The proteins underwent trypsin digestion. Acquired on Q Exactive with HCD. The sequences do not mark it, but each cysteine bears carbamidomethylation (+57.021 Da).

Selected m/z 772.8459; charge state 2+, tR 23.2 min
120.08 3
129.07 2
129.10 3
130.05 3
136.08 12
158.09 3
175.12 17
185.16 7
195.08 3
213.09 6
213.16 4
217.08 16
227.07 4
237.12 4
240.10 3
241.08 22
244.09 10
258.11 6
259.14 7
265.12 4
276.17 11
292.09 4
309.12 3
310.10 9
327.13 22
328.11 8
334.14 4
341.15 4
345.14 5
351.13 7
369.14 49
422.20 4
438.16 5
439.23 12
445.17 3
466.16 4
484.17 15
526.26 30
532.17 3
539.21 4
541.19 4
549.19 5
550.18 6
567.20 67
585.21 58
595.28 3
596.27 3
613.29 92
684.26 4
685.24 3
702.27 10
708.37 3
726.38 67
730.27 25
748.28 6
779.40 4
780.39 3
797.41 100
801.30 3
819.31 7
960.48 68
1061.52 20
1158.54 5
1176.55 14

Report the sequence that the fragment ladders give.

For the precursor at m/z 772.8459 in charge state 2+, the neutral mass is 1543.677 Da.

From a start of water plus a proton (19.018), the y ions read from the C-terminal end:
y1 175.12: +156.10 = R
y2 276.17: +101.05 = T
y3 439.23: +163.06 = Y
y4 526.26: +87.03 = S
y5 613.29: +87.03 = S
y6 726.38: +113.09 = L/I
y7 797.41: +71.03 = A
y8 960.48: +163.07 = Y
y9 1061.52: +101.04 = T
y10 1176.55: +115.03 = D
The last y ion falls 368.13 short of MH+, which corresponds to unidentified residues

b ions read from the N-terminal end; the starting point is a proton (1.007):
b? 241.08: +240.07 = unidentified residues
b? 369.14: +128.06 = Q
b? 484.17: +115.03 = D
b? 585.21: +101.04 = T
b? 748.28: +163.07 = Y
b? 819.31: +71.03 = A

These singly charged ions give only part of the sequence: [gap 240.07]QDTYALSSYTR. Mass does not tell L from I, so L stands for either.

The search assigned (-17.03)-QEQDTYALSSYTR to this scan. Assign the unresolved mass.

(-17.03)-QE weighs 240.075, for the gap of 240.07.
Whole peptide: calculated 1543.679 Da, measured 1543.677.

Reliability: 99%
Assigned peaks: 797.41 -> y7; 613.29 -> y5; 960.48 -> y8; 567.20 -> b5-H2O; 726.38 -> y6; 585.21 -> b5; 369.14 -> b3; 526.26 -> y4; 730.27 -> b6-H2O; 241.08 -> b2; 327.13 -> int QDT-H2O; 1061.52 -> y9; 175.12 -> y1; 217.08 -> int DT; 484.17 -> b4; 1176.55 -> y10; 439.23 -> y3; 136.08 -> immonium Y; 276.17 -> y2; 244.09 -> int QD; 259.14 -> y2-NH3; 819.31 -> b7; 351.13 -> b3-H2O; 258.11 -> int EQ; 213.09 -> a2; 748.28 -> b6; 1158.54 -> y10-H2O; 345.14 -> int QDT; 237.12 -> int TY-CO; 779.40 -> y7-H2O; 341.15 -> a3; 265.12 -> int TY; 466.16 -> b4-H2O; 422.20 -> y3-NH3; 708.37 -> y6-H2O; 780.39 -> y7-NH3; 595.28 -> y5-H2O; 240.10 -> int EQ-H2O; 158.09 -> y1-NH3; 596.27 -> y5-NH3; 801.30 -> b7-H2O